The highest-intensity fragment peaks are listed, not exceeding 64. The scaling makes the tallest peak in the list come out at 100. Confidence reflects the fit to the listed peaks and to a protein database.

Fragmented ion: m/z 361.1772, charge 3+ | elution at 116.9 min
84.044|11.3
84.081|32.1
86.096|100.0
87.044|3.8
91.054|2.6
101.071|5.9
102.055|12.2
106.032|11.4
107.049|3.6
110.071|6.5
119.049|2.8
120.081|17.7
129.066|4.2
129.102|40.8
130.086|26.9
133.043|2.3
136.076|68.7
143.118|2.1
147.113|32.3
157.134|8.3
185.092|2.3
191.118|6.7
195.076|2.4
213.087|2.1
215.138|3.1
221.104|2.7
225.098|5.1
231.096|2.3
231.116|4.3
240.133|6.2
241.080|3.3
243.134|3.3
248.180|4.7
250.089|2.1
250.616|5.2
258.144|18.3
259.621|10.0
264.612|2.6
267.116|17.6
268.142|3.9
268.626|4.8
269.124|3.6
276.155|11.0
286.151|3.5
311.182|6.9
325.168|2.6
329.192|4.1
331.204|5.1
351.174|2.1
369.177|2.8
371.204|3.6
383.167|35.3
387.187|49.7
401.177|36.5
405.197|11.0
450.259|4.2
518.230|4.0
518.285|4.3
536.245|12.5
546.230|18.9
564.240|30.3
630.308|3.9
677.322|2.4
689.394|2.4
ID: ERDYLEEK (0.99)
Modifications: none
Molecular formula: C46H72N12O18
Precursor error: +0.9 ppm
Share of listed intensity explained: 74%
Bonds covered: 6 of 7
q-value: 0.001
Order taken from the database: E1-R2
Fragment annotation: 84.044 = imm(E-H2O) | 84.081 = imm(K-NH3) | 86.096 = imm(L/I) | 102.055 = a1 | 129.102 = y1-H2O | 130.086 = y1-NH3 | 136.076 = imm(Y) | 147.113 = y1 | 215.138 = int(LE-CO) | 243.134 = int(LE) | 258.144 = y2-H2O | 268.142 = b2-H2O | 269.124 = b2-NH3 | 276.155 = y2 | 286.151 = b2 | 383.167 = b3-H2O | 387.187 = y3-H2O | 401.177 = b3 | 405.197 = y3 | 518.285 = y4 | 536.245 = a4 | 546.230 = b4-H2O | 564.240 = b4 | 677.322 = b5

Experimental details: The sample: organism: Helicobacter pylori. The protease used was trypsin.